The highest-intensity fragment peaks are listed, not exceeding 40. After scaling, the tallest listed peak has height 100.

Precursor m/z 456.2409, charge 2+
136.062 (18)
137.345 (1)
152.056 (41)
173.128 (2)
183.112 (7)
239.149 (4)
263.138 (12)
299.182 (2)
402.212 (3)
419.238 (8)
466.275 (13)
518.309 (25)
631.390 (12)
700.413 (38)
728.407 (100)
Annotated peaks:
700.413: y_6-H3PO4
518.309: y_4
263.138: y_2
631.390: y_5
419.238: y_3
183.112: b_2-H3PO4
402.212: y_3-NH3
Best hit: IS(+79.97)IVRPF
Match confidence: confident
Could also be: none close
Molecular formula: C40H67N10O12P | Precursor mass error: -0.6 ppm | Explained intensity: 37% | Cleavages seen: 4 of 6 | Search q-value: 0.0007 | Termini: one end was not made by the enzyme | Order not shown by the fragments: I1-S2, P6-F7

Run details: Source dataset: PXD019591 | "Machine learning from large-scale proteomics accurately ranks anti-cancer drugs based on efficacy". The sample was taken from Homo sapiens. The digest was prepared with trypsin. Note that the instrument was Q Exactive Plus.